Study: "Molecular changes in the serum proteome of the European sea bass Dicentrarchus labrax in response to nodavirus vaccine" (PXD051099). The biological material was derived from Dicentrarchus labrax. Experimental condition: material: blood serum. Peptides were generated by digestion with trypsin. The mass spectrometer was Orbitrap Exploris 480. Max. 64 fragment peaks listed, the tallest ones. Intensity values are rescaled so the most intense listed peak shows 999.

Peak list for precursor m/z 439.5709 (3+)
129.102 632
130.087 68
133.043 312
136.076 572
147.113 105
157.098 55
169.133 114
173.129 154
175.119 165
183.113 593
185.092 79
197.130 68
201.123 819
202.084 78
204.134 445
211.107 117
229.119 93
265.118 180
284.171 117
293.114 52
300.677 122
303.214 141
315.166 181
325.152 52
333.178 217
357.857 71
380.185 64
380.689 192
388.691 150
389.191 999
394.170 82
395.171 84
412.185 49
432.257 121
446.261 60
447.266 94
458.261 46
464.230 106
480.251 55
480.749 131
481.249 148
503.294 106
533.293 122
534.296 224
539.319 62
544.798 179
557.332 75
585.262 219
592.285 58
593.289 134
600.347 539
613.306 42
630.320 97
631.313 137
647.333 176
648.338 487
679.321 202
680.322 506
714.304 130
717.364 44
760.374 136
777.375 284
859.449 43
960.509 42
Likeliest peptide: DLKTVC[Carbamidomethyl]PAEKR
Chance of being right: 0.99
Modifications: carbamidomethylation on C6; Calculated monoisotopic mass: 1315.6918 Da; Error: -0.7 ppm; Share of listed intensity explained: 30%; Bonds covered: 9 of 10; Protein: Complement component 6, duplicate 2 (LOC127370008, A0A8C4NZE6); Protein positions: 273-283; Species: Dicentrarchus labrax; Precursor neutral mass: 1315.691 Da; Residues the ladder does not order: D1-L2
Labelled peaks:
- y1, 175.12
- y2, 303.21
- y3, 432.26
- y4, 503.29
- y5, 600.35
- y5^2, 300.68
- y6, 760.37
- y6^2, 380.69
- y7, 859.45
- y8^2, 480.75
- y9^2, 544.80
- b2, 229.12
- b4, 458.26
- b5, 557.33
- b6, 717.36
- b2-H2O, 211.11
- b5-H2O, 539.32
- a2, 201.12
- imm. C(cam), 133.04
- y8^2 13C, 481.25